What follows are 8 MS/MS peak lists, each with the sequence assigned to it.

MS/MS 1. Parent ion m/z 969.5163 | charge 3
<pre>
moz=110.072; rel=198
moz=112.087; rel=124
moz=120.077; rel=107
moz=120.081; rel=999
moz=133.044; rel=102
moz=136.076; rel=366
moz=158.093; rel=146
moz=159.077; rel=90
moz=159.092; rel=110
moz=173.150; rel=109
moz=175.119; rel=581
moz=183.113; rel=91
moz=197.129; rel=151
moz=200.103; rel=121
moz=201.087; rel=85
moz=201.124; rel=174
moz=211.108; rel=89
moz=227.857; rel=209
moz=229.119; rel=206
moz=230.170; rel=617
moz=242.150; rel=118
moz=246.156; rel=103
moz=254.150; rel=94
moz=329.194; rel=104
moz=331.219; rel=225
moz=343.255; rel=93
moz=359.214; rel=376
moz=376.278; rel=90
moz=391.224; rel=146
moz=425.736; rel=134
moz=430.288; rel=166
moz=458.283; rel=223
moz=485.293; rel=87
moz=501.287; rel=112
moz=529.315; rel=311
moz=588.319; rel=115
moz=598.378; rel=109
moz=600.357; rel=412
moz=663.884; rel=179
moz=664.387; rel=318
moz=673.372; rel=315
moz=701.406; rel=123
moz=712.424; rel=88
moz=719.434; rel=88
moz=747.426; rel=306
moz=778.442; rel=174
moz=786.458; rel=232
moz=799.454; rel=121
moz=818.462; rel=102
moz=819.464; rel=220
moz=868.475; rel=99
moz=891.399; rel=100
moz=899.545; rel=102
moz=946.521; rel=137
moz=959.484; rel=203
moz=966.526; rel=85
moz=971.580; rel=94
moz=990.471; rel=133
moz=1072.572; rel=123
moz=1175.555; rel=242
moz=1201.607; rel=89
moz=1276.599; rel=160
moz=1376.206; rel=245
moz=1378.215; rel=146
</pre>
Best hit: [TMT6plex]-EVAAFAQFGSDLDAATQQLLNRGVR, probability 0.90
Modifications: a TMT 6/10/11-plex tag on the N-terminus
Molecular formula: C124[13C]4H205N36[15N]O40
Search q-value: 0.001
From protein: ATP synthase subunit alpha, mitochondrial (blw, P35381)
Labelled peaks:
m/z 112.087: immonium R-NH3
m/z 120.081: immonium F
m/z 158.093: y1-NH3
m/z 175.119: y1
m/z 230.170: whole tag
m/z 242.150: internal VAA
m/z 331.219: a1
m/z 359.214: b1
m/z 430.288: a2
m/z 458.283: b2
m/z 529.315: b3
m/z 600.357: b4
m/z 663.884: y12^2
m/z 719.434: a5
m/z 747.426: b5
m/z 818.462: b6
m/z 946.521: b7

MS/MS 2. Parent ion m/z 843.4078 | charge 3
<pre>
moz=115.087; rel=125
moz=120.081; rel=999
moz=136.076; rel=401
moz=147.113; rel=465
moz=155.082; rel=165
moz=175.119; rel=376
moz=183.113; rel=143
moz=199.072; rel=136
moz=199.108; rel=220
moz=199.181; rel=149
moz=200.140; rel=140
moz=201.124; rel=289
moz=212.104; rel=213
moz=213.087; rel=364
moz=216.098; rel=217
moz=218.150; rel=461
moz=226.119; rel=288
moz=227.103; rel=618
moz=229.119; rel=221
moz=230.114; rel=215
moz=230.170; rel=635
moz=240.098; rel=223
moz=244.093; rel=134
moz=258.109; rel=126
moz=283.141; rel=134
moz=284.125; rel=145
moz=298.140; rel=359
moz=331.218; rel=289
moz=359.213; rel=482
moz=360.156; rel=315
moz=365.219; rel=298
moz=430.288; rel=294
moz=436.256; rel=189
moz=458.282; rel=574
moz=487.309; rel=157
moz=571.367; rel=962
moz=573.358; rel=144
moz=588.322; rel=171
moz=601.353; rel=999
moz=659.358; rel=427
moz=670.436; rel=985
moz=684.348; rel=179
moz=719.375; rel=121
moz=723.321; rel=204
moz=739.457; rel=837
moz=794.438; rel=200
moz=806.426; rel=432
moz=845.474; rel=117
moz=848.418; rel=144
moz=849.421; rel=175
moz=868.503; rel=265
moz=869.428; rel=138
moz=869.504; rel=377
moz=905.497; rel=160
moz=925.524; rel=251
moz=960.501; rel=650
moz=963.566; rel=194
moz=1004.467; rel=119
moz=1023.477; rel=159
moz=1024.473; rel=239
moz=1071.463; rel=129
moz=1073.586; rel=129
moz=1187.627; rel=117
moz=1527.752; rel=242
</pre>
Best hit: [TMT6plex]-ATGEAFVQFESQDDTEQALGR, probability 0.90
Modifications: a TMT 6/10/11-plex tag on the N-terminus
Molecular formula: C105[13C]4H167N28[15N]O40
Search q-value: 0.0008
From protein: Glorund, isoform D (glo, A0ACD4DAT6)
Labelled peaks:
m/z 120.081: immonium F
m/z 175.119: y1
m/z 230.170: whole tag
m/z 588.322: b4
m/z 659.358: b5
m/z 806.426: b6
m/z 905.497: b7
m/z 1004.467: y9

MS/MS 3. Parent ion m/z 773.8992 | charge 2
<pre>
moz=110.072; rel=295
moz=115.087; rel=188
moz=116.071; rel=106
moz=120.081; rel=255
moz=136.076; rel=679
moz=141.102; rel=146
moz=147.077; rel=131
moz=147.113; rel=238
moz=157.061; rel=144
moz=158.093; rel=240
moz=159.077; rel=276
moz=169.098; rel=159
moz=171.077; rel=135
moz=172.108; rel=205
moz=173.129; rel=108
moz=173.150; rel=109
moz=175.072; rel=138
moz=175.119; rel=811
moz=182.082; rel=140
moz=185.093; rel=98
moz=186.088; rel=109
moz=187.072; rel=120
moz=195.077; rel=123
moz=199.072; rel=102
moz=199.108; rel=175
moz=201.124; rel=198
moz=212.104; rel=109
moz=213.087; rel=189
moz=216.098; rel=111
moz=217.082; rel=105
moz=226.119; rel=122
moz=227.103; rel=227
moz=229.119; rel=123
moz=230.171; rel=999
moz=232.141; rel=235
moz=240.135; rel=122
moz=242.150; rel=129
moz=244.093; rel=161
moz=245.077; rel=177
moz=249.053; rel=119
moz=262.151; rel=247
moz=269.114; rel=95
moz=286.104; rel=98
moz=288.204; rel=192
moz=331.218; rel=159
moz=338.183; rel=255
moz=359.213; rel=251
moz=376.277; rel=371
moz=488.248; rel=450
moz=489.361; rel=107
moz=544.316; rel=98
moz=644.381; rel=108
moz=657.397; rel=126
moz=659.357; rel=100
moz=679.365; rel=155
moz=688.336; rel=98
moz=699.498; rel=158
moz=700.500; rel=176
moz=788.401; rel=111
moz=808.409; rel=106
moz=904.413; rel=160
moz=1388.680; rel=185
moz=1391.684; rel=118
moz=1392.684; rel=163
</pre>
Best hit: [TMT6plex]-EEAESEVAALNR, probability 0.99
Modifications: a TMT 6/10/11-plex tag on the N-terminus
Molecular formula: C61[13C]4H108N17[15N]O25
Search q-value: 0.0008
Labelled peaks:
m/z 158.093: y1-NH3
m/z 175.119: y1
m/z 230.171: whole tag
m/z 331.218: a1
m/z 359.213: b1
m/z 544.316: y5
m/z 688.336: b4
m/z 904.413: b6

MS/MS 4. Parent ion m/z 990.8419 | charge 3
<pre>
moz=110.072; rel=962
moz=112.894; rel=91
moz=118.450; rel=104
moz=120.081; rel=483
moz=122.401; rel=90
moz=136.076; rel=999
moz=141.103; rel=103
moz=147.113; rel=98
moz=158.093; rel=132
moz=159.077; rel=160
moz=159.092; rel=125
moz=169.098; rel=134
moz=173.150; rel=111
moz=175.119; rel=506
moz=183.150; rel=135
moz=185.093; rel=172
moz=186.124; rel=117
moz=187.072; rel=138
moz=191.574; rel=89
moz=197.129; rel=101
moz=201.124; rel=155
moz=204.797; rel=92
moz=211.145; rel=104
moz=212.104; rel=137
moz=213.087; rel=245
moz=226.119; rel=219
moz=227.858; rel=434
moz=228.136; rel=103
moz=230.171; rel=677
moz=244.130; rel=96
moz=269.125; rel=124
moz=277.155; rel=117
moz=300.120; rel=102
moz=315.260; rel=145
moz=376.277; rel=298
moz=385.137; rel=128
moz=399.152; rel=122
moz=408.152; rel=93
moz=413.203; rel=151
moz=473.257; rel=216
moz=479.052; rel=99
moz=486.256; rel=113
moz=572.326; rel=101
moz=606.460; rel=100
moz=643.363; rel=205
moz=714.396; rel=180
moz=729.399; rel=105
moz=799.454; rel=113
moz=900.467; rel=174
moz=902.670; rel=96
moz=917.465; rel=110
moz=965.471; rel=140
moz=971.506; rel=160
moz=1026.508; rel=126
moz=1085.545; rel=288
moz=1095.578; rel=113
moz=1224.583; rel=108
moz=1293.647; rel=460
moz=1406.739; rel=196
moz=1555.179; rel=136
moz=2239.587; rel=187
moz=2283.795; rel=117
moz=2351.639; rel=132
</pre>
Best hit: [TMT6plex]-GADVAAGEAGGITQHIGAFTVTLENGER, probability 0.90
Modifications: a TMT 6/10/11-plex tag on the N-terminus
Molecular formula: C124[13C]4H205N36[15N]O44
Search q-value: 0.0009
From protein: RE37995p (mIF2, Q8MS23)
Labelled peaks:
m/z 110.072: immonium H
m/z 120.081: immonium F
m/z 158.093: y1-NH3
m/z 175.119: y1
m/z 228.136: internal GGI
m/z 230.171: whole tag
m/z 473.257: b3
m/z 572.326: b4
m/z 643.363: b5
m/z 714.396: b6
m/z 900.467: b8
m/z 917.465: y8
m/z 971.506: b9
m/z 1085.545: b11
m/z 1293.647: y12
m/z 1406.739: y13

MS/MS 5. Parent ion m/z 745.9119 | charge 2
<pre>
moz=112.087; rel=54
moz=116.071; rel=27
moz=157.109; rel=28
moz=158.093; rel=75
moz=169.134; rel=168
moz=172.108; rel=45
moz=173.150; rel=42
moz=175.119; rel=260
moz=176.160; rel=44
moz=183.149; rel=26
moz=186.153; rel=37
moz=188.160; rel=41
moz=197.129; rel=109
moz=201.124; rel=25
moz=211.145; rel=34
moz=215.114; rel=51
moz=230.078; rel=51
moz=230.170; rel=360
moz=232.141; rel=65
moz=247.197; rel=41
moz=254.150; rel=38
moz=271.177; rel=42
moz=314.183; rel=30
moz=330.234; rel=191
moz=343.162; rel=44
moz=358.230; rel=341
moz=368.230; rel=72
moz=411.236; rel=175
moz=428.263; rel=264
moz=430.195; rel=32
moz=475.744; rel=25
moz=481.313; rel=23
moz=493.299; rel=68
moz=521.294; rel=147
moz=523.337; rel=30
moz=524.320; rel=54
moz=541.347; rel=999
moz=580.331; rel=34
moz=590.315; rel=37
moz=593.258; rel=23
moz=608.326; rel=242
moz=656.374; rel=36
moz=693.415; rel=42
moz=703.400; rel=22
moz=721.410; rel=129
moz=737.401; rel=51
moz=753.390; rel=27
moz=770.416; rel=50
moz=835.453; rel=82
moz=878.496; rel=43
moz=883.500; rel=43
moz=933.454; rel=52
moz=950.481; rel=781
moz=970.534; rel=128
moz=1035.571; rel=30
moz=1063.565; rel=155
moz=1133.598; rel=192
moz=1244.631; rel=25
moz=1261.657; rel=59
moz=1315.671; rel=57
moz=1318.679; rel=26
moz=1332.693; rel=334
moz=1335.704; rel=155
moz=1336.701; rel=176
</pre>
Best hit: [TMT6plex]-QYSINDLPVGR, probability 0.99
Modifications: a TMT 6/10/11-plex tag on the N-terminus
Molecular formula: C63[13C]4H108N17[15N]O20
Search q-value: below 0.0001
From protein: Thioredoxin-dependent peroxide reductase, mitochondrial (Prx3, Q9VEJ0)
Labelled peaks:
m/z 112.087: immonium R-NH3
m/z 157.109: y1-H2O
m/z 158.093: y1-NH3
m/z 169.134: internal PV-CO
m/z 175.119: y1
m/z 183.149: internal LP-CO
m/z 197.129: internal PV
m/z 201.124: internal SI
m/z 211.145: internal LP
m/z 215.114: y2-NH3
m/z 230.078: internal ND
m/z 230.170: whole tag
m/z 232.141: y2
m/z 254.150: internal PVG
m/z 271.177: y5^2
m/z 314.183: y3-NH3
m/z 330.234: a1
m/z 343.162: internal IND
m/z 358.230: b1
m/z 411.236: y4-NH3
m/z 428.263: y4
m/z 430.195: internal SIND
m/z 493.299: a2
m/z 521.294: b2
m/z 524.320: y5-NH3
m/z 541.347: y5
m/z 580.331: a3
m/z 590.315: b3-H2O
m/z 608.326: b3
m/z 656.374: y6
m/z 693.415: a4
m/z 703.400: b4-H2O
m/z 721.410: b4
m/z 737.401: precursor-NH3^2
m/z 753.390: y7-NH3
m/z 770.416: y7
m/z 835.453: b5
m/z 883.500: y8
m/z 933.454: b6-NH3
m/z 950.481: b6
m/z 970.534: y9
m/z 1035.571: a7
m/z 1063.565: b7
m/z 1133.598: y10

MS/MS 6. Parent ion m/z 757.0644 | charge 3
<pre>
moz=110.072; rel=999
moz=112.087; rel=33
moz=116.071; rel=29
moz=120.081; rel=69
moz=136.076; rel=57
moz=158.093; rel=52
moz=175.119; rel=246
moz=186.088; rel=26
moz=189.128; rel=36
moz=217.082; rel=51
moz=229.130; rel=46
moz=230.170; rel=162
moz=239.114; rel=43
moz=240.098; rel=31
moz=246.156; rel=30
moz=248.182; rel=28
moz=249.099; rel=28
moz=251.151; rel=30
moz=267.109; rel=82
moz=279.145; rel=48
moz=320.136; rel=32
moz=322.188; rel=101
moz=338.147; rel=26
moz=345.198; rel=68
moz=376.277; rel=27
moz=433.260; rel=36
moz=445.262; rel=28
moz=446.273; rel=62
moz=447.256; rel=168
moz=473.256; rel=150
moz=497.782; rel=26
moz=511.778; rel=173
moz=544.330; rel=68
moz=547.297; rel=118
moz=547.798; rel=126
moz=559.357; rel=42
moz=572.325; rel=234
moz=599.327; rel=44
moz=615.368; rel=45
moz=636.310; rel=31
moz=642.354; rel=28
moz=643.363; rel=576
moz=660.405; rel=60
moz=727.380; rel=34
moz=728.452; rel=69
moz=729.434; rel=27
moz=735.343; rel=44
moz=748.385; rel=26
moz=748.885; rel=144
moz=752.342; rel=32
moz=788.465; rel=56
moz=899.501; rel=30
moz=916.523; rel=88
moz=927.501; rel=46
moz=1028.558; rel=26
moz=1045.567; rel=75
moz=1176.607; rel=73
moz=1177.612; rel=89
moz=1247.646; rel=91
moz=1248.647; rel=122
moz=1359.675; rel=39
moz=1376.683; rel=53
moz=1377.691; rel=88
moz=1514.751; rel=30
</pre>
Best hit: [TMT6plex]-DQVAIHEAMEQQTISIAR, probability 0.99
Modifications: a TMT 6/10/11-plex tag on the N-terminus
Molecular formula: C93[13C]4H162N27[15N]O32S
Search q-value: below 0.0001
From protein: DNA replication licensing factor Mcm6 (Mcm6, Q9V461)
Labelled peaks:
m/z 110.072: immonium H
m/z 112.087: immonium R-NH3
m/z 158.093: y1-NH3
m/z 175.119: y1
m/z 229.130: y2-NH3
m/z 230.170: whole tag
m/z 239.114: internal HE-CO
m/z 246.156: y2
m/z 249.099: internal HE-H2O
m/z 251.151: internal IH
m/z 267.109: internal HE
m/z 320.136: internal HEA-H2O
m/z 322.188: internal AIH
m/z 338.147: internal HEA
m/z 345.198: b1
m/z 445.262: a2
m/z 446.273: y4
m/z 447.256: b6^2
m/z 473.256: b2
m/z 511.778: b7^2
m/z 544.330: a3
m/z 547.297: b8^2
m/z 547.798: b8^2 iso1
m/z 559.357: y5
m/z 572.325: b3
m/z 615.368: a4
m/z 643.363: b4
m/z 660.405: y6
m/z 788.465: y7
m/z 899.501: y8-NH3
m/z 916.523: y8
m/z 1045.567: y9
m/z 1176.607: y10
m/z 1177.612: y10 iso1
m/z 1247.646: y11
m/z 1248.647: y11 iso1
m/z 1376.683: y12
m/z 1377.691: y12 iso1

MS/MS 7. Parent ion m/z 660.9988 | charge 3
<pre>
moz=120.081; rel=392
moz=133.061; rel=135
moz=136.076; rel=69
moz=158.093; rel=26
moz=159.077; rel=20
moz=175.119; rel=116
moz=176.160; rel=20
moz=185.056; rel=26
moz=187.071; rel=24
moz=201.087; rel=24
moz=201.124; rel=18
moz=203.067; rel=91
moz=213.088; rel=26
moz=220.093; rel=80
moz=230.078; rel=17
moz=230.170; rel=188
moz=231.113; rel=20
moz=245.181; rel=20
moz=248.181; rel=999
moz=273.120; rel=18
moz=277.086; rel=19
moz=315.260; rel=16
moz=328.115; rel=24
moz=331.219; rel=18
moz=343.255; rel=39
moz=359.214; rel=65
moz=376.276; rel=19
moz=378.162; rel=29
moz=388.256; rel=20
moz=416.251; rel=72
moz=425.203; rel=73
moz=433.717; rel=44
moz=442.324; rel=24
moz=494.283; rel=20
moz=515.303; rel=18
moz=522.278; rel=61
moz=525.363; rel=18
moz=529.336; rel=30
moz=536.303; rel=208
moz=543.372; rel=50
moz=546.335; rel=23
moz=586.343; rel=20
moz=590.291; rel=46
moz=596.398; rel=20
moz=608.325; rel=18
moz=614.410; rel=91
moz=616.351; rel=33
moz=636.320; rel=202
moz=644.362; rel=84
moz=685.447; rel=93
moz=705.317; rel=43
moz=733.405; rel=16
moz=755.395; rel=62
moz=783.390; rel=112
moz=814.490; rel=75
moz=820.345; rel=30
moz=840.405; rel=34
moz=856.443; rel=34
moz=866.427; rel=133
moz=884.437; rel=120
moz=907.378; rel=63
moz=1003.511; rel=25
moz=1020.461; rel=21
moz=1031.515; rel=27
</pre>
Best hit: [TMT6plex]-LVTAAEM[Oxidation]LSDDAEQSR, probability 0.99
Modifications: a TMT 6/10/11-plex tag on the N-terminus and oxidation on M7
Molecular formula: C78[13C]4H138N21[15N]O32S
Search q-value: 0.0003
Labelled peaks:
m/z 158.093: y1-NH3
m/z 175.119: y1
m/z 230.170: whole tag
m/z 315.260: a1
m/z 343.255: b1
m/z 442.324: b2
m/z 525.363: b3-H2O
m/z 543.372: b3
m/z 590.291: y5
m/z 596.398: b4-H2O
m/z 614.410: b4
m/z 685.447: b5
m/z 705.317: y6
m/z 814.490: b6
m/z 820.345: y7
m/z 907.378: y8
m/z 1020.461: y9

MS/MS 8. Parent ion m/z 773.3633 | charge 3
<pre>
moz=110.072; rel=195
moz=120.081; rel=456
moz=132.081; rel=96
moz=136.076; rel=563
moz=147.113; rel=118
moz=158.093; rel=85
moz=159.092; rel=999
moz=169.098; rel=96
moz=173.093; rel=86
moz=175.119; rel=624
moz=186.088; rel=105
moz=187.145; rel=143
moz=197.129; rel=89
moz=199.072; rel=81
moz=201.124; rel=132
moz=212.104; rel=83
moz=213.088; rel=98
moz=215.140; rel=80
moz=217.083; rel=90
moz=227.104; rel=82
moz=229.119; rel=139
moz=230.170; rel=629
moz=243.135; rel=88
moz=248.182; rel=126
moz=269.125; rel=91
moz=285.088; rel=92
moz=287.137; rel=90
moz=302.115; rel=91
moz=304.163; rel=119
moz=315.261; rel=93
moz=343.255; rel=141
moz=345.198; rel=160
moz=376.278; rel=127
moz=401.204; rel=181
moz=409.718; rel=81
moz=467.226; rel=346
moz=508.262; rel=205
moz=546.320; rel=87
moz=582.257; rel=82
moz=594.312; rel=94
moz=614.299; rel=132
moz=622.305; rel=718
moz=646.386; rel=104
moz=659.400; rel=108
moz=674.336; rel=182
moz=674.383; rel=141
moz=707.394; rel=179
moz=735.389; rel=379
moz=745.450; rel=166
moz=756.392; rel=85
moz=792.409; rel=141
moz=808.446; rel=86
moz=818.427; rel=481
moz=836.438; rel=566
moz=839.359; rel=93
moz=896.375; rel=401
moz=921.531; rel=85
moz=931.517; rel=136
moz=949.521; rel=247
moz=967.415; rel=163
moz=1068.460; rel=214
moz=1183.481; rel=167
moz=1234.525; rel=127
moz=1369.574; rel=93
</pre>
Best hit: [TMT6plex]-DYNLTLWDTAGQEDYER, probability 0.99
Modifications: a TMT 6/10/11-plex tag on the N-terminus
Molecular formula: C99[13C]4H149N24[15N]O36
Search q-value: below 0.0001
From protein: Ras-like GTP-binding protein RhoL (RhoL, Q24192)
Labelled peaks:
m/z 136.076: immonium Y
m/z 158.093: y1-NH3
m/z 159.092: immonium W
m/z 173.093: internal TA
m/z 175.119: y1
m/z 186.088: internal GQ
m/z 187.145: internal LT-CO
m/z 197.129: internal LT-H2O
m/z 199.072: internal DT-H2O
m/z 215.140: internal LT
m/z 217.083: internal DT
m/z 230.170: whole tag
m/z 287.137: y2-NH3
m/z 302.115: internal WD
m/z 304.163: y2
m/z 345.198: b1
m/z 467.226: y3
m/z 508.262: b2
m/z 582.257: y4
m/z 594.312: a3
m/z 622.305: b3
m/z 707.394: a4
m/z 735.389: b4
m/z 808.446: a5
m/z 818.427: b5-H2O
m/z 836.438: b5
m/z 839.359: y6
m/z 896.375: y7
m/z 921.531: a6
m/z 931.517: b6-H2O
m/z 949.521: b6
m/z 967.415: y8
m/z 1068.460: y9
m/z 1183.481: y10
m/z 1369.574: y11

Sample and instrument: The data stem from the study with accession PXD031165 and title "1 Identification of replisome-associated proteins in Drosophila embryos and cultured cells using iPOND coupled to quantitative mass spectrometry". The sample derives from Drosophila melanogaster. Recorded for this sample: extract: iPOND streptavidin pull-down of EdU-labelled nascent chromatin; multiplexed conditions: EdU pulse and thymidine chase replicates. Proteins were proteolysed with trypsin. MS2 fragmentation method: HCD.